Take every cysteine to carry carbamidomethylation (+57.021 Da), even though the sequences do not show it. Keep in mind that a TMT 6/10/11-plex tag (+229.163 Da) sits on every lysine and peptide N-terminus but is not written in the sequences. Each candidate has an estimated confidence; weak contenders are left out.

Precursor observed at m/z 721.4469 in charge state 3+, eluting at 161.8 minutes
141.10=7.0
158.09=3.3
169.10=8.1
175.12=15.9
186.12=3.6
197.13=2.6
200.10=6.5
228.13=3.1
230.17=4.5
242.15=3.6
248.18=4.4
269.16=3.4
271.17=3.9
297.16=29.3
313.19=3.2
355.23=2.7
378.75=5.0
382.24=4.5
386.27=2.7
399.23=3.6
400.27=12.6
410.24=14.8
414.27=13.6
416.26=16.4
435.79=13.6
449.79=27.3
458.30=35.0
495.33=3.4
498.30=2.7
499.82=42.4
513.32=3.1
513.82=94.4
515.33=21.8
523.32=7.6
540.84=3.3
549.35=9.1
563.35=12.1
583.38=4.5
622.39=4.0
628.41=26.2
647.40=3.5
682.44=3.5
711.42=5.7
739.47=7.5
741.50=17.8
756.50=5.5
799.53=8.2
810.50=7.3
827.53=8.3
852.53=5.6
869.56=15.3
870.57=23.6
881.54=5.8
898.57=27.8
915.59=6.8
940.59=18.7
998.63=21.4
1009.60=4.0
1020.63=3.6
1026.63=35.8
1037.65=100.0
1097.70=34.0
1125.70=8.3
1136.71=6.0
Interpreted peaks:
- int PA-CO, 141.10
- y1-NH3, 158.09
- int PA, 169.10
- y1, 175.12
- int VP, 197.13
- int AQ, 200.10
- int QV, 228.13
- intact tag, 230.17
- int QL, 242.15
- y2-NH3, 271.17
- int PAQ, 297.16
- int AQL, 313.19
- int QLL, 355.23
- b5++, 378.75
- b1, 386.27
- y4-NH3, 399.23
- int PAQL, 410.24
- b6++, 414.27
- y4, 416.26
- b7++, 449.79
- y5-NH3, 498.30
- b8++, 513.82
- y5, 515.33
- int PAQLL, 523.32
- b9++, 563.35
- b3-NH3, 583.38
- int PAQLLV, 622.39
- y6, 628.41
- b11++, 647.40
- b4-NH3, 682.44
- b12++, 711.42
- b5-NH3, 739.47
- y7, 741.50
- b5, 756.50
- a6, 799.53
- b6-NH3, 810.50
- b6, 827.53
- y8-NH3, 852.53
- y8, 869.56
- a7, 870.57
- b7-NH3, 881.54
- b7, 898.57
- y9, 940.59
- a8, 998.63
- b8-NH3, 1009.60
- y10-NH3, 1020.63
- b8, 1026.63
- y10, 1037.65
- a9, 1097.70
- b9, 1125.70
- y11, 1136.71
Call: RLTVGAAQVPAQLLVGALR, almost certain
PTMs: only the fixed ones
Formula: C94[13C]4H173N28[15N]O25
Matched intensity: 83%
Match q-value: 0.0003
Protein match: Monocyte differentiation antigen CD14 (CD14, P08571)
Residues the ladder does not order: L2-G5, G16-L18

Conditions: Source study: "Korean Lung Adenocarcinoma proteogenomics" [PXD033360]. Sample species: Homo sapiens. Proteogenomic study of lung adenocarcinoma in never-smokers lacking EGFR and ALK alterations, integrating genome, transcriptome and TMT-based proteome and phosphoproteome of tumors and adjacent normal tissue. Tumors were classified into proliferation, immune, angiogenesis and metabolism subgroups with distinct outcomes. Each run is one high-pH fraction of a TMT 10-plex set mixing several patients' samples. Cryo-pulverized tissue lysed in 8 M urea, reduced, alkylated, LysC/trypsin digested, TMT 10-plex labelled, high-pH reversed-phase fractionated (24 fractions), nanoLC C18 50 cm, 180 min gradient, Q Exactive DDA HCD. Recorded for this sample: material: lung tissue; clinical group: never-smoker lung adenocarcinoma without EGFR or ALK alteration; extract: tryptic peptides, high-pH reversed-phase fraction, global proteome; fraction: 22. Proteolysis was carried out with trypsin. Spectra from Q Exactive, fragmentation method HCD.